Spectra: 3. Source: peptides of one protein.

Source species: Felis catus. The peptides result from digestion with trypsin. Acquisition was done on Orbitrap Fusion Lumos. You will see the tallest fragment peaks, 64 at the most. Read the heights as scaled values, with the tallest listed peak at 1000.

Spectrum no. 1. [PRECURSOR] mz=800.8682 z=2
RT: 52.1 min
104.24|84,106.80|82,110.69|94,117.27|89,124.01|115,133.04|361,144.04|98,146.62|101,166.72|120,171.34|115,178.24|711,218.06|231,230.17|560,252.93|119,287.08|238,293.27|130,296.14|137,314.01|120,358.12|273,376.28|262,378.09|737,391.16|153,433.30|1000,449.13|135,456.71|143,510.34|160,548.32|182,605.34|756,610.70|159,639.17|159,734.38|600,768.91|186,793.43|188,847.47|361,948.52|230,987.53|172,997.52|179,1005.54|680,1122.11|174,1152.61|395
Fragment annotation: 376.28 (y1); 433.30 (y2); 548.32 (y3); 605.34 (y4); 734.38 (y5); 847.47 (y6); 948.52 (y7); 1005.54 (y8); 1152.61 (y9); 218.06 (b2); 378.09 (b3); 449.13 (b4); 987.53 (y8-H2O); 133.04 (a1); 230.17 (intact tag)
Proposed peptide: C[+57.0215]GC[+57.0215]AFGTLEGDGK[+229.1629]
Confidence: firm

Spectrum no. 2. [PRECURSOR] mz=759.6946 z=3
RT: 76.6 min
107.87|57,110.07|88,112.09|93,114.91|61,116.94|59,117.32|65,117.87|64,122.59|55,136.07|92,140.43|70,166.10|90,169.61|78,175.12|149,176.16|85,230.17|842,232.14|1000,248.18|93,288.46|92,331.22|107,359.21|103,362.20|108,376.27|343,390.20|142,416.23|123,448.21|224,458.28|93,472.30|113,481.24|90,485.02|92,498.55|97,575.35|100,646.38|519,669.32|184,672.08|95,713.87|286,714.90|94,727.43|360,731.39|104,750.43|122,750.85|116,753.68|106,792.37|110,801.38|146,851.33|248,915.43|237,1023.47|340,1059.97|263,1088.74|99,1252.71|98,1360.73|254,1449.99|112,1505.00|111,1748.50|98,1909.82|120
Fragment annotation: 175.12 (y1); 232.14 (y2); 448.21 (y4); 713.87 (y10++); 390.20 (b1); 851.33 (b4); 669.32 (b6++); 750.85 (b7++); 801.38 (b8++); 915.43 (b10++); 1023.47 (b12++); 792.37 (b8-H2O++); 362.20 (a1); 753.68 (precursor-H2O+++); 112.09 (immonium R-NH3); 136.07 (immonium Y); 230.17 (intact tag)
Proposed peptide: [+229.1629]-C[+57.0215]WC[+57.0215]DK[+229.1629]EYTLDTN[+0.9840]GR
Confidence: firm

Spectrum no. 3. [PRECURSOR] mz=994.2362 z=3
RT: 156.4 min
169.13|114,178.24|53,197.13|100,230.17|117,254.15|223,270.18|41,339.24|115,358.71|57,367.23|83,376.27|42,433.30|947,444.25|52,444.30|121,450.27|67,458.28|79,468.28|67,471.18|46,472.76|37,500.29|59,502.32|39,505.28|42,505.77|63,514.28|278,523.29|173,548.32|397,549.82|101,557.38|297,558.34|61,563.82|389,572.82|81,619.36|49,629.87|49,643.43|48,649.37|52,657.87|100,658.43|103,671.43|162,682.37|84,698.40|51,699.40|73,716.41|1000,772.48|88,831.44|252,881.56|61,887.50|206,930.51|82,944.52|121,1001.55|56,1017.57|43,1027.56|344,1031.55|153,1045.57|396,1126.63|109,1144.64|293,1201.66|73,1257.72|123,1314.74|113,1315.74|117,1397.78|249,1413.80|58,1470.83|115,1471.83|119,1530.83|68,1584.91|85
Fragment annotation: 376.27 (y1); 433.30 (y2); 548.32 (y3); 619.36 (y4); 716.41 (y5); 358.71 (y5++); 831.44 (y6); 930.51 (y7); 1031.55 (y8); 572.82 (y9++); 1201.66 (y10); 1397.78 (y12); 699.40 (y12++); 444.30 (b2); 557.38 (b3); 658.43 (b4); 772.48 (b5); 887.50 (b6); 944.52 (b7); 1045.57 (b8); 1144.64 (b9); 1257.72 (b10); 1314.74 (b11); 1413.80 (b12); 1470.83 (b13); 563.82 (y9-H2O++); 1027.56 (b8-H2O); 1126.63 (b9-H2O); 1017.57 (a8); 169.13 (internal PV-CO); 197.13 (internal PV); 254.15 (internal PVG); 270.18 (internal VLG); 367.23 (internal VGIP); 468.28 (internal PVGIT); 230.17 (intact tag); 1315.74 (b11 13C); 1471.83 (b13 13C)
Proposed peptide: [+229.1629]-TLITNDGTVLGVGIPVGITVDPAN[+0.9840]GK[+229.1629]
Confidence: firm

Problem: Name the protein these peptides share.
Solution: EGF-like domain-containing protein (LRP2, A0ABI8A380).